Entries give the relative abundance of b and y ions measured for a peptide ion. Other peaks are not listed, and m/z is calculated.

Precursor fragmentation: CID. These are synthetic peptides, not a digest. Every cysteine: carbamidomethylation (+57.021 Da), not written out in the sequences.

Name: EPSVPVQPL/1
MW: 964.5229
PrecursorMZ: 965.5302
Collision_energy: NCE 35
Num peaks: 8
357.213 6 y3
413.203 2 b4
553.334 100 y5
609.324 4 b6
652.403 3 y6
737.383 44 b7
739.435 2 y7
834.436 4 b8

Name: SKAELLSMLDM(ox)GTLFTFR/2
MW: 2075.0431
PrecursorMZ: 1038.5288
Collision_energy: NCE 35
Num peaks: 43
322.187 4 y2
416.214 7 b4
423.235 31 y3
529.298 11 b5
552.263 3 y9(2+)
570.303 45 y4
608.805 3 y10(2+)
618.304 9 b11(2+)
642.382 31 b6
674.325 3 y11(2+)
683.388 31 y5
697.339 1 b13(2+)
729.414 19 b7
753.881 3 b14(2+)
774.383 19 y13(2+)
784.435 9 y6
827.415 3 b15(2+)
830.925 3 y14(2+)
841.457 35 y7
860.455 33 b8
877.939 3 b16(2+)
895.447 9 y15(2+)
930.965 3 y16(2+)
951.473 5 b17(2+)
973.539 53 b9
988.492 81 y8
995.013 33 y17(2+)
1088.566 61 b10
1103.519 67 y9
1216.603 68 y10
1235.601 15 b11
1292.622 7 b12
1347.644 53 y11
1393.670 15 b13
1434.676 100 y12
1506.754 29 b14
1547.760 31 y13
1653.823 28 b15
1660.844 15 y14
1754.870 8 b16
1789.886 4 y15
1860.923 7 y16
1901.939 5 b17

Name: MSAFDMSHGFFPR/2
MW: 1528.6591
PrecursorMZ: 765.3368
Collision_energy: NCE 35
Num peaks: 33
219.080 3 b2
272.172 35 y2
290.117 7 b3
380.698 7 y6(2+)
419.240 39 y3
424.214 12 y7(2+)
437.185 6 b4
454.175 3 b8(2+)
489.734 16 y8(2+)
547.248 19 y9(2+)
552.212 21 b5
556.220 2 b10(2+)
566.309 20 y4
620.782 54 y10(2+)
623.330 100 y5
629.755 9 b11(2+)
656.301 71 y11(2+)
678.281 4 b12(2+)
683.253 9 b6
699.817 51 y12(2+)
760.389 33 y6
770.285 3 b7
847.421 84 y7
907.344 35 b8
964.365 13 b9
978.461 66 y8
1093.488 68 y9
1111.434 43 b10
1240.557 22 y10
1258.502 46 b11
1311.594 8 y11
1355.555 5 b12
1398.626 3 y12

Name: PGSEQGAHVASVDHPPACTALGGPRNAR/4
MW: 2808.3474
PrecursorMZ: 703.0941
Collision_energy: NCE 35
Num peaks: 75
224.130 1 y6(3+)
335.691 2 y6(2+)
360.199 1 y3
371.156 6 b4
382.670 5 b8(2+)
432.204 3 b9(2+)
447.567 5 y13(3+)
456.262 1 y9(2+)
467.723 3 b10(2+)
479.918 71 y14(3+)
490.564 2 b15(3+)
499.215 5 b5
506.786 2 y10(2+)
511.239 5 b11(2+)
516.300 2 y4
522.915 2 b16(3+)
525.604 18 y15(3+)
546.594 2 b17(3+)
556.236 3 b6
560.773 3 b12(2+)
563.946 4 y16(3+)
586.801 7 y11(2+)
596.969 5 y17(3+)
599.937 2 b18(3+)
613.353 2 y5
618.286 31 b13(2+)
622.320 8 y12(2+)
625.980 4 y18(3+)
627.273 6 b7
633.620 4 b19(3+)
649.659 19 y19(3+)
657.299 5 b20(3+)
670.374 8 y6
670.846 58 y13(2+)
682.681 20 y20(3+)
686.816 28 b14(2+)
694.994 25 b21(3+)
714.001 2 b22(3+)
719.373 100 y14(2+)
727.396 3 y7
728.368 9 y21(3+)
733.008 2 b23(3+)
735.342 6 b15(2+)
752.047 7 y22(3+)
764.332 8 b8
765.359 11 b24(3+)
771.054 48 y23(3+)
783.868 2 b16(2+)
787.902 47 y15(2+)
813.740 20 y24(3+)
819.387 4 b17(2+)
840.480 4 y8
845.416 14 y16(2+)
855.407 3 b26(3+)
856.754 17 y25(3+)
863.401 6 b9
879.086 6 b27(3+)
885.765 7 y26(3+)
894.950 5 y17(2+)
899.402 3 b18(2+)
904.772 18 y27(3+)
911.517 3 y9
934.438 5 b10
938.466 9 y18(2+)
949.926 3 b19(2+)
973.984 18 y19(2+)
985.445 4 b20(2+)
1021.470 2 b11
1023.518 3 y20(2+)
1041.987 1 b21(2+)
1070.497 2 b22(2+)
1120.538 2 b12
1156.077 1 y23(2+)
1235.565 9 b13
1372.624 6 b14

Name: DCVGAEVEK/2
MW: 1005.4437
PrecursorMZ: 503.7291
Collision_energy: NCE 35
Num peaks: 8
276.155 47 y2
375.224 26 y3
432.155 4 b4
446.216 5 y8(2+)
575.304 8 y5
632.234 100 b6
731.303 74 b7
860.345 5 b8

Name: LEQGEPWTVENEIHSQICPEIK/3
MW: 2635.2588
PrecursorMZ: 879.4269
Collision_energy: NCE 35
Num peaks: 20
371.193 1 b3
486.292 1 y4
556.282 1 y9(2+)
557.257 7 b5
612.824 1 y10(2+)
646.323 1 y5
734.367 2 y12(2+)
798.888 21 y13(2+)
840.389 2 b7
848.422 5 y14(2+)
898.946 7 y15(2+)
974.498 2 y8
991.986 3 y16(2+)
1040.505 100 b9
1105.033 6 y18(2+)
1111.556 1 y9
1124.521 1 b19(2+)
1133.544 24 y19(2+)
1189.042 15 b20(2+)
1197.573 13 y20(2+)

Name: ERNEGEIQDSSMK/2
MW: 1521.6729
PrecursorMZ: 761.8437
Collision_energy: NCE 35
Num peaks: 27
278.153 8 y2
286.151 4 b2
365.185 9 y3
400.194 4 b3
452.217 66 y4
478.725 2 b8(2+)
529.237 18 b4
536.239 3 b9(2+)
567.244 17 y5
579.755 4 b10(2+)
586.258 4 b5
623.271 2 b11(2+)
688.791 8 b12(2+)
695.303 13 y6
697.322 83 y12(2+)
715.301 25 b6
808.387 17 y7
828.385 19 b7
937.430 3 y8
956.443 18 b8
994.451 26 y9
1071.470 100 b9
1123.494 3 y10
1158.502 9 b10
1237.536 9 y11
1245.534 13 b11
1376.575 20 b12

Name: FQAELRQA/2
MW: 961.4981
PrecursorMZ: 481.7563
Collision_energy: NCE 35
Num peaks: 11
218.114 2 y2
276.134 49 b2
347.171 11 b3
374.215 9 y3
408.222 8 y7(2+)
437.233 16 b7(2+)
487.299 10 y4
589.298 3 b5
616.341 18 y5
687.378 100 y6
745.399 6 b6